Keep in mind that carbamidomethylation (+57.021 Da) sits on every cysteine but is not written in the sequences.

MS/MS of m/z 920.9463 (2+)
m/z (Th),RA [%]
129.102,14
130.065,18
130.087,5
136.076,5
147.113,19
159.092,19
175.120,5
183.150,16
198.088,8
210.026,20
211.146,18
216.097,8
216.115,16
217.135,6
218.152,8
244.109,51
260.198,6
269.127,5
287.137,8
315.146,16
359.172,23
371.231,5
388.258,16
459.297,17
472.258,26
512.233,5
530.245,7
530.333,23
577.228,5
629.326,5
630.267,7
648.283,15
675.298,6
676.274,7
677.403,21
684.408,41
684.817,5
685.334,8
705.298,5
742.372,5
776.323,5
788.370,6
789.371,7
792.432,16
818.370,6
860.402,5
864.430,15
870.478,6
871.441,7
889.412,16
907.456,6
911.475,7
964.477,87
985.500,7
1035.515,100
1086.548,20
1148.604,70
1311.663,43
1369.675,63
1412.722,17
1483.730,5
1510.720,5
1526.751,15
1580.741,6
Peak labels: 147.113 y1, 260.198 y2, 388.258 y3, 459.297 y4, 530.333 y5, 677.403 y6, 792.432 y7, 907.456 y8, 964.477 y9, 1035.515 y10, 1148.604 y11, 1311.663 y12, 1412.722 y13, 1526.751 y14, 244.109 b2, 315.146 b3, 530.245 b5, 129.102 y1-H2O, 130.087 y1-NH3, 371.231 y3-NH3, 512.233 b5-H2O, 675.298 b6-H2O, 676.274 b6-NH3, 788.370 b7-H2O, 860.402 b8-NH3, 216.115 a2, 198.088 internal-NT-H2O, 216.097 internal-NT, 269.127 internal-ANT-H2O, 287.137 internal-ANT, 136.076 Y immonium, 159.092 W immonium
Best match: GWANTYLAGDDFAAQLK, near certain
Modifications: none; Precursor mass error: -0.6 ppm; Share of listed intensity explained: 61%; Backbone bonds with an ion: 15 of 16

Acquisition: Enzymatic digestion was performed using trypsin. Measured on Q Exactive.